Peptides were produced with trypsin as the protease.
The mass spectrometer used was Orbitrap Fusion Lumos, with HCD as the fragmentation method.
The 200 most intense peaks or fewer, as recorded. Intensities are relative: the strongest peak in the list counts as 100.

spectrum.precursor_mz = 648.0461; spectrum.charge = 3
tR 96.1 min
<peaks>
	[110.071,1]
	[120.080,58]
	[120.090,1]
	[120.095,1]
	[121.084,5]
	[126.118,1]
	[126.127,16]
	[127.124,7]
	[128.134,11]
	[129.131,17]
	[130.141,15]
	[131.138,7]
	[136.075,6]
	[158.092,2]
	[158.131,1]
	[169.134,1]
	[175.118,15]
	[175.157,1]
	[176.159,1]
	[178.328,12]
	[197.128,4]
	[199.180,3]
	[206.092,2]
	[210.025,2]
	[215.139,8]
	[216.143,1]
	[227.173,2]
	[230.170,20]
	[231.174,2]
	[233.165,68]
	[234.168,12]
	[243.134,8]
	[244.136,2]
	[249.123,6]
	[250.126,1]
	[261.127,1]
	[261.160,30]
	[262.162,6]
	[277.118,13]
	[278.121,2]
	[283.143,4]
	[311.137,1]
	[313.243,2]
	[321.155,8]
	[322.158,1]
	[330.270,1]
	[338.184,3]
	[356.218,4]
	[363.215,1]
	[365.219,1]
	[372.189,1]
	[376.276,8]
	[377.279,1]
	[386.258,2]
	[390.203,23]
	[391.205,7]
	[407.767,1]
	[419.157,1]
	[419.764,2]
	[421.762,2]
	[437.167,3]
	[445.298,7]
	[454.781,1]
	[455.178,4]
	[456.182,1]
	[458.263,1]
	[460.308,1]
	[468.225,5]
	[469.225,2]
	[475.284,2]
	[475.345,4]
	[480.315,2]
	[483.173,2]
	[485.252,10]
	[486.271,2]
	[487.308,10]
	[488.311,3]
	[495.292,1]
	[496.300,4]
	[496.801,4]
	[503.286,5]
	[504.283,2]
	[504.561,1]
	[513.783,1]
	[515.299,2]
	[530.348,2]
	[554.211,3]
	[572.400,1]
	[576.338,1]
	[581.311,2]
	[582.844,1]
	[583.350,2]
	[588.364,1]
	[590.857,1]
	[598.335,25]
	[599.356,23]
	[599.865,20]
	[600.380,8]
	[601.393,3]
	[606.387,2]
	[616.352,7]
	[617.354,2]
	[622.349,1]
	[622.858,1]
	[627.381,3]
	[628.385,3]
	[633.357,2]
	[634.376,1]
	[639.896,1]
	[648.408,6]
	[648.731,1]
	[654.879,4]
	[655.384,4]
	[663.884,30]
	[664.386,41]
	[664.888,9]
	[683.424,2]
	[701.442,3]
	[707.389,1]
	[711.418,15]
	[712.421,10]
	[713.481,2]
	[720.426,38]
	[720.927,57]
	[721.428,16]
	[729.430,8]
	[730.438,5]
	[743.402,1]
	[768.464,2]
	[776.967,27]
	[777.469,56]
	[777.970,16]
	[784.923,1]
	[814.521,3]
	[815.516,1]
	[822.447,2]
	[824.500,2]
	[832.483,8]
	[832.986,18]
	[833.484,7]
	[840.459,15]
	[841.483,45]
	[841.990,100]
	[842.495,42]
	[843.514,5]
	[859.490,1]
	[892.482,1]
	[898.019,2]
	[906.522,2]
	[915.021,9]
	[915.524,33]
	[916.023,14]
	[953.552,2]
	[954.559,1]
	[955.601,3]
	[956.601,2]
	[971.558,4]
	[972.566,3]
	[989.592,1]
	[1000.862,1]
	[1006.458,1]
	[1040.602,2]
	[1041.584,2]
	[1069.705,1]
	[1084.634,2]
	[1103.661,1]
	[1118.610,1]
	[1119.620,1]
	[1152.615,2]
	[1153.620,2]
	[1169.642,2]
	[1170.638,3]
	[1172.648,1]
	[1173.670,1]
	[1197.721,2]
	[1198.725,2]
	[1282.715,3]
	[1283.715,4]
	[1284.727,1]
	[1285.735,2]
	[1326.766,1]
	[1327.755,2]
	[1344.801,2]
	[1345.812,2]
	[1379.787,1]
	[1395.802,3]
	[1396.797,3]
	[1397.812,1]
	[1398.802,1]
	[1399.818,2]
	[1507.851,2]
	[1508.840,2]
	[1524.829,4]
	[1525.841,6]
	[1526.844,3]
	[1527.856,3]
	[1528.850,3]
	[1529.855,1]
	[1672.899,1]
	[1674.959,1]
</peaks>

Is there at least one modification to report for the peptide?
Yes: a TMT 6/10/11-plex tag on K7.

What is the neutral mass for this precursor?
1941.116 Da, from (m/z − 1.00728) × 3.

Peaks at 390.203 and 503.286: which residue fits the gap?
The step is 113.083; leucine or isoleucine (L/I) has residue mass 113.084 and matches it.

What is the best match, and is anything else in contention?
LFELLEK[+229.1629]EILFYR
Reliability: 0.99
Lower-ranked matches: none

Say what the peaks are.
F immonium 120.080, F immonium isotope 121.084, reporter 126.118, reporter 126.127, reporter 127.124, reporter 128.134, reporter 129.131, reporter 130.141, reporter 131.138, Y immonium 136.075, y1-NH3 158.092, y1 175.118, internal LL-CO 199.180, internal EL-CO 215.139, internal EL-CO isotope 216.143, internal LL 227.173, intact tag 230.170, intact tag isotope 231.174, a2 233.165, a2 isotope 234.168, internal EL 243.134, internal EL isotope 244.136, internal FE-CO 249.123, internal FE-CO isotope 250.126, b2 261.160, b2 isotope 262.162, internal FE 277.118, internal FE isotope 278.121, internal FY-CO 283.143, internal FY 311.137, y2-NH3 321.155, y2-NH3 isotope 322.158, y2 338.184, y5 2+ 356.218, b3-H2O 372.189, b3 390.203, b3 isotope 391.205, y3-NH3 468.225, y3-NH3 isotope 469.225, y3 485.252, internal EK[+229.1629] 487.308, internal EK[+229.1629] isotope 488.311, b4 503.286, y4-NH3 581.311, y7-NH3 2+ 590.857, y4 598.335, y7 2+ 599.356, b8 2+ 616.352, y8-H2O 2+ 654.879, y8-H2O 2+ isotope 655.384, y8 2+ 663.884, b9-NH3 2+ 664.386, b9-NH3 2+ isotope 664.888, y5 711.418, y5 isotope 712.421, y9 2+ 720.426, b10-NH3 2+ 720.927, b10-NH3 2+ isotope 721.428, internal LEK[+229.1629]E 729.430, internal LEK[+229.1629]E isotope 730.438, y10-NH3 2+ 768.464, y10 2+ 776.967, y6-H2O 822.447, y11-H2O 2+ 832.483, y11-NH3 2+ 832.986, y11-NH3 2+ isotope 833.484, y6 840.459, y11 2+ 841.483, y12-NH3 2+ 906.522, y12 2+ 915.021, y7 1197.721, y7 isotope 1198.725, y8 1326.766, b9-NH3 1327.755, b9 1344.801, b9 isotope 1345.812

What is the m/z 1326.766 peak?
m/z: 1326.766 | Ion: y8 | Description: the last 8 residues (EKEILFYR), charge 1+